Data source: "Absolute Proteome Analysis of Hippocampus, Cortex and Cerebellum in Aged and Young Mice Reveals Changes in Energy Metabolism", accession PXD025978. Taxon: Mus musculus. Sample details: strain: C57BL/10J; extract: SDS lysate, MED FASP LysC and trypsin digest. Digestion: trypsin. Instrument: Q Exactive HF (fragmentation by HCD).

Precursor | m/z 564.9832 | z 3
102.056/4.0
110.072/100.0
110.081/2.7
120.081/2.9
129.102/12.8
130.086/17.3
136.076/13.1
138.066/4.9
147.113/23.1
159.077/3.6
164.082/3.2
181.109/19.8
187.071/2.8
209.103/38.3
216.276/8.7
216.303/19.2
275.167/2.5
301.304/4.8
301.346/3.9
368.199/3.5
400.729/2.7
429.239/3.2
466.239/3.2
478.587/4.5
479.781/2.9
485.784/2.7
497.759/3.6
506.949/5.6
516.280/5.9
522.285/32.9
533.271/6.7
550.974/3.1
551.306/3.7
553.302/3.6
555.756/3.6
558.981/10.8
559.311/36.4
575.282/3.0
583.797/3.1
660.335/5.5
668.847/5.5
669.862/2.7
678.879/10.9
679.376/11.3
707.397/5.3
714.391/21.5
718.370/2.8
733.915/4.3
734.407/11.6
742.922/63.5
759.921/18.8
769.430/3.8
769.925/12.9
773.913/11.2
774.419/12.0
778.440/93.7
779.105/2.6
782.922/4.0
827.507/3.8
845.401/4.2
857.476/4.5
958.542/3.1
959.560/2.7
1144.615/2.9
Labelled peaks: 147.113 [y1+]; 827.507 [y8+]; 958.542 [y9+]; 479.781 [y9++]; 1144.615 [y11+]; 707.397 [y13++]; 742.922 [y14++]; 778.440 [y15++]; 209.103 [b2+]; 275.167 [b5++]; 368.199 [b7++]; 583.797 [b11++]; 668.847 [b13++]; 773.913 [b15++]; 129.102 [y1-H2O+]; 130.086 [y1-NH3+]; 733.915 [y14-H2O++]; 734.407 [y14-NH3++]; 769.430 [y15-H2O++]; 769.925 [y15-NH3++]; 718.370 [b7-NH3+]; 575.282 [b11-NH3++]; 660.335 [b13-NH3++]; 181.109 [a2+]; 558.981 [precursor-H2O+++]; 559.311 [precursor-NH3+++]; 159.077 [internal-GE-CO]; 187.071 [internal-GE]; 102.056 [immonium E]; 110.072 [immonium H]; 774.419 [b15++ isotope]
ID: HAALRGEMSGRLGPLK
Assignment confidence: confident, 99%
Modifications: none
Chemical formula: C72H125N25O20S
Precursor error: +1.4 ppm
Intensity explained: 69%
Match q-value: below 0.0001
Species: Mus musculus
Order not fixed by the main ion series: L4-R5, G6-E7, S9-R11, L12-G13, P14-L15